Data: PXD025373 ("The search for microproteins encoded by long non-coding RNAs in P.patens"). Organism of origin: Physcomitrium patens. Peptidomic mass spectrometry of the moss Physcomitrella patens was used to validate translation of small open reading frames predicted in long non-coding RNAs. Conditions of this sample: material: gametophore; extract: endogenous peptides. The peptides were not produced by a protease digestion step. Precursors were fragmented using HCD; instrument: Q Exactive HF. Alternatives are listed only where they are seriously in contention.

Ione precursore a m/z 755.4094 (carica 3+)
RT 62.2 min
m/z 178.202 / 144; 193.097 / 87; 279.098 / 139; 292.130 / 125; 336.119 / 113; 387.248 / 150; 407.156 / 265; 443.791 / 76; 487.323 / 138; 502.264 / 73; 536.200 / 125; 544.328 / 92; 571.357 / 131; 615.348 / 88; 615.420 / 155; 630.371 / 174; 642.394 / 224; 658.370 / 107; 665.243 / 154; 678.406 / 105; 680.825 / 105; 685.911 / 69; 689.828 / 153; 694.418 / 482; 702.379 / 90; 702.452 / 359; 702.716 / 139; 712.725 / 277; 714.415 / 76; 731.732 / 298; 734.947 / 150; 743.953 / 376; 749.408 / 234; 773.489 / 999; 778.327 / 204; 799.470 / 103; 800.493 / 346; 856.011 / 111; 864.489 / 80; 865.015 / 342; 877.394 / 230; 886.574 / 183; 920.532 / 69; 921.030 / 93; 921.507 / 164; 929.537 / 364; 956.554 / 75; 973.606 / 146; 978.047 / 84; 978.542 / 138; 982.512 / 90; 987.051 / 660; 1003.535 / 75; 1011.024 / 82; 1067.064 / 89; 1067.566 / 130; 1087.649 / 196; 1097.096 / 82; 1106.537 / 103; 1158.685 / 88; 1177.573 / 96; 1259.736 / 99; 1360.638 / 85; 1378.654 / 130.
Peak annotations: 487.323 y5, 615.420 y6, 702.452 y7, 773.489 y8, 387.248 y8 2+, 886.574 y9, 443.791 y9 2+, 973.606 y10, 1087.649 y11, 544.328 y11 2+, 1158.685 y12, 1259.736 y13, 630.371 y13 2+, 694.418 y14 2+, 743.953 y15 2+, 800.493 y16 2+, 865.015 y17 2+, 929.537 y18 2+, 987.051 y19 2+, 658.370 y19 3+, 712.725 y20 3+, 1097.096 y21 2+, 731.732 y21 3+, 292.130 b3, 407.156 b4, 536.200 b5, 665.243 b6, 778.327 b7, 877.394 b8, 1106.537 b10, 1177.573 b11, 1378.654 b13, 689.828 b13 2+, 1067.064 b21 2+, 685.911 y14-NH3 2+, 734.947 y15-H2O 2+, 856.011 y17-H2O 2+, 920.532 y18-H2O 2+, 921.030 y18-NH3 2+, 978.047 y19-H2O 2+, 978.542 y19-NH3 2+, 1360.638 b13-H2O, 680.825 b13-H2O 2+, 749.408 parent-H2O 3+, 279.098 internal-YD, 336.119 internal-GYD, 1067.566 b21 2+ M+1
Best hit: AGYDEELVKTANSIASKGKGIL - 99%
Modifications: none
Molecular formula: C99H166N26O34
Calculated mass: 2263.2060 Da
Matched intensity: 84%
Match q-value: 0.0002
Source protein: Fructose-bisphosphate aldolase (LOC112274252, A0A2K1IRE6)
Protein's organism: Physcomitrium patens
Observed mass: 2263.206 Da